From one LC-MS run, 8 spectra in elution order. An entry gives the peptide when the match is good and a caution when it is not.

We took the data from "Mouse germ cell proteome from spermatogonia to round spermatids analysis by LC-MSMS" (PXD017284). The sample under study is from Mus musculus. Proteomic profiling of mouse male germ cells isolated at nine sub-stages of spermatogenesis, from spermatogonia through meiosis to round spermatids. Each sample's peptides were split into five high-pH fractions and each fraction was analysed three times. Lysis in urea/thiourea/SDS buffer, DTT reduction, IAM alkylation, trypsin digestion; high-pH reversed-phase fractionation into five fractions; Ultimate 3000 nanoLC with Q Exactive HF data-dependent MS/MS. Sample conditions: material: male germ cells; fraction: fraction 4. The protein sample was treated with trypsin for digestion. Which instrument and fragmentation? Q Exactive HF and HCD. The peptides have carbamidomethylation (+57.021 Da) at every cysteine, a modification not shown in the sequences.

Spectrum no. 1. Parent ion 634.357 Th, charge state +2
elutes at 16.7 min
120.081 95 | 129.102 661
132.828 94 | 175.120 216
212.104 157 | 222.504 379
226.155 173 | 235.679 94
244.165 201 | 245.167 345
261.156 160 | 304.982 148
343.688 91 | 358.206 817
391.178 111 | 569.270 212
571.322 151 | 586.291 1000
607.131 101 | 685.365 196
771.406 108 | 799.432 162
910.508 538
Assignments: [(129.102, "y1-H2O"), (212.104, "int. PN"), (226.155, "int. PK"), (261.156, "y2"), (358.206, "y3"), (569.270, "b6-NH3"), (586.291, "b6"), (685.365, "b7"), (910.508, "b9")]
Proposed peptides:
  RAGSVDVPKPNK, 90%
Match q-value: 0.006
Protein match: 28S rRNA (cytosine-C(5))-methyltransferase (Nop2, Q922K7)
Species: Mus musculus
Stretches of unproven order: R1-D6, P8-K9, N11-K12

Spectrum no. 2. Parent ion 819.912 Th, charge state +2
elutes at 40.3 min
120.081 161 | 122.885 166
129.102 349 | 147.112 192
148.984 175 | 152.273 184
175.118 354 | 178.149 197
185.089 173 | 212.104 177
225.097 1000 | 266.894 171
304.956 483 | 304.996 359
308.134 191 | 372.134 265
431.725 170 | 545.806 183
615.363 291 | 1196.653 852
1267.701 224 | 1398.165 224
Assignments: [(175.118, "y1"), (212.104, "int. PN"), (225.097, "b2"), (308.134, "b3-CH4SO"), (372.134, "b3"), (1196.653, "y11"), (1267.701, "y12")]
Proposed peptides:
  SHM[+15.9949]APVLALSTEPNR, 90%
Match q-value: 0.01
Protein match: WD repeat-containing protein 90 (Wdr90, Q6ZPG2)
Species: Mus musculus
Stretches of unproven order: S1-H2, P5-N14

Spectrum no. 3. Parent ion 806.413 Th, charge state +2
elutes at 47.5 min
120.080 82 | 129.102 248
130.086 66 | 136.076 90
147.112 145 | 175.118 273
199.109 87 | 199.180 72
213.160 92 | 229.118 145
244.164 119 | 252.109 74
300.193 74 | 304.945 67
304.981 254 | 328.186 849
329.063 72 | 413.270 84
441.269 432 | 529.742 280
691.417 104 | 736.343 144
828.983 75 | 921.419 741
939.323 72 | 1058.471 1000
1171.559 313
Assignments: [(175.118, "y1"), (213.160, "int. VL"), (229.118, "b2"), (252.109, "int. HN"), (300.193, "a3"), (328.186, "b3"), (441.269, "b4"), (529.742, "y10 2+"), (691.417, "b6"), (736.343, "y7"), (921.419, "y9"), (1058.471, "y10"), (1171.559, "y11")]
Proposed peptides:
  LDVLIHNAGISSCGR, 99%
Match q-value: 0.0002
Protein match: Dehydrogenase/reductase SDR family member 13 (Dhrs13, Q5SS80)
Species: Mus musculus
Stretches of unproven order: L1-D2, N7-A8, G9-G14

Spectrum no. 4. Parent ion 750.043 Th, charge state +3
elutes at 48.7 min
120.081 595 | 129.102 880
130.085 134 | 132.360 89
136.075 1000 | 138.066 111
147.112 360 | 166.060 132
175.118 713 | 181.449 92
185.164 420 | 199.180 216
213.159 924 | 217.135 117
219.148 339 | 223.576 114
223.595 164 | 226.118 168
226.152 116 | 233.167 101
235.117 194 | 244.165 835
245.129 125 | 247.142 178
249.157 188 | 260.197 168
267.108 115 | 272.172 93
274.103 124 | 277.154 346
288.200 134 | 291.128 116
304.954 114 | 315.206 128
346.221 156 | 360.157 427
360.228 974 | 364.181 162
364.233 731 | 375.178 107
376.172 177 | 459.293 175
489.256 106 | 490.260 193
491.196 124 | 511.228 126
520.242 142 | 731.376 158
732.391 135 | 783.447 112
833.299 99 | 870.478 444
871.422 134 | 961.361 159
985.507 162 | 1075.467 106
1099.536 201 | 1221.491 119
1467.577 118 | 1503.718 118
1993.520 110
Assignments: [(120.081, "imm F"), (175.118, "y1"), (199.180, "a2"), (288.200, "y2"), (346.221, "b3-H2O"), (364.233, "b3"), (511.228, "int. PFHE"), (783.447, "y7"), (870.478, "y8"), (985.507, "y9"), (1099.536, "y10"), (1503.718, "y13")]
Proposed peptides:
  LLHPFHEQFNDSSGTHILR, 90%
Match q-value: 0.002
Protein match: Midasin (Mdn1, A2ANY6)
Species: Mus musculus
Stretches of unproven order: L1-H3, P4-H6, E7-F9, S13-I17

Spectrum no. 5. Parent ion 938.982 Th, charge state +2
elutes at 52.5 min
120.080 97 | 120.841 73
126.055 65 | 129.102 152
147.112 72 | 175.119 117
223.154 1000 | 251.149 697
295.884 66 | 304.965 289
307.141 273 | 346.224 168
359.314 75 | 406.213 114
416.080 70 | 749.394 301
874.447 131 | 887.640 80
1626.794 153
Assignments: [(120.080, "imm F"), (129.102, "y1-H2O"), (147.112, "y1"), (223.154, "a2"), (251.149, "b2"), (307.141, "y2"), (346.224, "b3-H2O"), (406.213, "y3"), (749.394, "y6"), (1626.794, "y14")]
Proposed peptides:
  HILFTEDSGKPFVVCK, 90%
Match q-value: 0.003
Protein match: Trimethylguanosine synthase (Tgs1, Q923W1)
Species: Mus musculus
Stretches of unproven order: H1-I2, L3-K10, P11-V13

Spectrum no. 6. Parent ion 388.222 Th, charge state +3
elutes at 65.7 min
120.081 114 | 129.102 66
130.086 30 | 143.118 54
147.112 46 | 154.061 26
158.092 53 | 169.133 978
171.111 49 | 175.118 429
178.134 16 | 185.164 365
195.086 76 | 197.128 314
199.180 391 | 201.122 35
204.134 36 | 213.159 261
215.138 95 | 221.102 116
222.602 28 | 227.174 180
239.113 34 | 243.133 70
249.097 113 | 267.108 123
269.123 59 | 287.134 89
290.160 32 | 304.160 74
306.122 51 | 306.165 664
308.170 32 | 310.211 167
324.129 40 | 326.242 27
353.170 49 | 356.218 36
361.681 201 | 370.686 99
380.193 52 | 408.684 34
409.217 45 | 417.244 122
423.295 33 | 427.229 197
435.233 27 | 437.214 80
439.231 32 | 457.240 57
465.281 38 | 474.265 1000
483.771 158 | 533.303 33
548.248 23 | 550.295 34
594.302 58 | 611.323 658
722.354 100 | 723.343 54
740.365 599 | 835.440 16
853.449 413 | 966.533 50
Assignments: [(120.081, "imm F"), (129.102, "y1-H2O"), (130.086, "y1-NH3"), (147.112, "y1"), (169.133, "a2"), (197.128, "b2"), (204.134, "y3 2+"), (310.211, "b3"), (427.229, "y7 2+"), (483.771, "y8 2+"), (835.440, "y7-H2O"), (853.449, "y7"), (966.533, "y8")]
Proposed peptides:
  VPLDMSLFLK, 80%
  other, 20%

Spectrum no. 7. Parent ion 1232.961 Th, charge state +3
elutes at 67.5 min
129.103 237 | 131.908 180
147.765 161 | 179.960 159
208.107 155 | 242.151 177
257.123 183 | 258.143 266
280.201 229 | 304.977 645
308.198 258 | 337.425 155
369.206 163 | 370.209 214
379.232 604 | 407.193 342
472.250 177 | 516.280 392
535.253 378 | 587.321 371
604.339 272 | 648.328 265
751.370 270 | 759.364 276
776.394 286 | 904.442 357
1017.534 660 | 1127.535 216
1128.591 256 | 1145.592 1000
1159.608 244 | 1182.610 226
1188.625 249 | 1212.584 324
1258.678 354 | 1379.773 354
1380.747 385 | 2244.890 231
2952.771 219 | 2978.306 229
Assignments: [(129.103, "y1-H2O"), (208.107, "b2-H2O"), (242.151, "int. QI"), (257.123, "int. QQ"), (258.143, "y2-H2O"), (370.209, "int. QQI"), (379.232, "int. PPLA"), (407.193, "y3"), (516.280, "b5-NH3"), (535.253, "y4"), (587.321, "b6-NH3"), (604.339, "b6"), (648.328, "y5"), (759.364, "y6-NH3"), (776.394, "y6"), (904.442, "y7"), (1017.534, "y8"), (1145.592, "y9"), (1258.678, "y10")]
Proposed peptides:
  QPPPLAPQSPQGGVLGGGSSNQQQQIQLQQLQMEK, 90%
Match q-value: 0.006
Protein match: Transcriptional coactivator YAP1 (Yap1, P46938)
Species: Mus musculus
Stretches of unproven order: Q1-A6, P7-Q25, M33-K35

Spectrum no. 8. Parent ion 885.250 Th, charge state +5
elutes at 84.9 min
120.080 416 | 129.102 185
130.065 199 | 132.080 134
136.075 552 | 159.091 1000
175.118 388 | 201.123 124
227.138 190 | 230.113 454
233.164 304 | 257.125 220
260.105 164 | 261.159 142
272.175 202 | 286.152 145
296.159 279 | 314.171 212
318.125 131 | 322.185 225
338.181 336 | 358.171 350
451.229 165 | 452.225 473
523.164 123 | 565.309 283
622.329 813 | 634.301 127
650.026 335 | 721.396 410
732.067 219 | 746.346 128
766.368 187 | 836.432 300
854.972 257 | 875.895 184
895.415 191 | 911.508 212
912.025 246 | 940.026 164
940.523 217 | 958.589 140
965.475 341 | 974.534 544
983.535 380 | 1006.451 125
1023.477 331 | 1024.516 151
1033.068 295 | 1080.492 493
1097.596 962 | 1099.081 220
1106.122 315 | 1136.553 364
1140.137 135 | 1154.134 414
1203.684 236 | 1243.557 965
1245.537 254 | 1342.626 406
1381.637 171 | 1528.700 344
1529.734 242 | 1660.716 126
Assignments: [(136.075, "imm Y"), (159.091, "imm W"), (175.118, "y1"), (201.123, "int. VT"), (230.113, "int. TQ"), (257.125, "int. QQ"), (260.105, "int. QM"), (286.152, "int. WV"), (318.125, "int. MW"), (338.181, "y2"), (358.171, "int. TQQ"), (452.225, "y3"), (523.164, "int. YDED"), (565.309, "y4"), (622.329, "y5"), (721.396, "y6"), (732.067, "b19 3+"), (836.432, "y7"), (854.972, "b14 2+"), (911.508, "b15 2+"), (940.026, "b16 2+"), (940.523, "b16 2+ isotope"), (965.475, "y8"), (974.534, "b17-H2O 2+"), (983.535, "b17 2+"), (1033.068, "b18 2+"), (1080.492, "y9"), (1097.596, "b19 2+"), (1154.134, "b20 2+"), (1203.684, "b21 2+"), (1243.557, "y10"), (1342.626, "y11"), (1528.700, "y12")]
Proposed peptides:
  KTQLEHILLRPDTYIGSVELVTQQMWVYDEDVGINYR, 99%
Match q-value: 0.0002
Protein match: DNA topoisomerase 2-alpha (Top2a, Q01320)
Species: Mus musculus
Stretches of unproven order: K1-Y14, T22-M25